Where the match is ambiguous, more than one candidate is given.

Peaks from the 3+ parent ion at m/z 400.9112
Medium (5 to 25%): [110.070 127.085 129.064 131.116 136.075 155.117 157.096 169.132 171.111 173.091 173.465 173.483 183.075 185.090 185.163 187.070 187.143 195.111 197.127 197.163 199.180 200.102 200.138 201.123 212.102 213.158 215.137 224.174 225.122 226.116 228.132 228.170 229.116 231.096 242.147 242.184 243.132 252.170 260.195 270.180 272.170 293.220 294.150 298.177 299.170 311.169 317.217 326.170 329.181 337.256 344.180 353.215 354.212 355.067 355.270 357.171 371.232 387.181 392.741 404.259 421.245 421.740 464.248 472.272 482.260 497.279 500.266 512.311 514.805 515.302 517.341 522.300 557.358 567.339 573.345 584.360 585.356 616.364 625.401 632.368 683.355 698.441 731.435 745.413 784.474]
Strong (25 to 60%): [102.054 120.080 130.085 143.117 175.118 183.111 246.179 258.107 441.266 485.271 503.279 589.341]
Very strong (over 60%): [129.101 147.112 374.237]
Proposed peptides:
1. LKLTELEGAVK | 99%
Mods: none
Chemical formula: C54H97N13O17
Monoisotopic mass: 1199.7125 Da
Error: -0.6 ppm
Backbone bonds with an ion: 9 of 10
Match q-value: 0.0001
Peak assignments: imm E = 102.05 | y1-H2O = 129.10 | y1-NH3 = 130.09 | y1 = 147.11 | b3-H2O²⁺ = 169.13 | b2-H2O = 224.17 | y2-H2O = 228.17 | b2 = 242.18 | y2 = 246.18 | EGA internal = 258.11 | y3 = 317.22 | LTE-H2O internal = 326.17 | b3-H2O = 337.26 | LTE internal = 344.18 | b3 = 355.27 | y4 = 374.24 | KLTE internal = 472.27 | y5-H2O = 485.27 | y5 = 503.28 | b5-H2O = 567.34 | b5 = 585.36 | y6 = 616.36 | b6 = 698.44 | y7 = 745.41
Likely interfering peptide: NLLQVDLTKR, 3+, precursor 400.57. Ions: y1 = 175.12 | b2 = 228.13 | y3 = 404.26 | y4 = 517.34 | y5 = 632.37 | y6 = 731.44

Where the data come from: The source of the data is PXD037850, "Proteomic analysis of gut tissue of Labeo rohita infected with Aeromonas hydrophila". Species of origin: Labeo rohita. Peptides were produced with trypsin as the protease. The peptide ions were fragmented by HCD; the mass spectrometer was Orbitrap Fusion.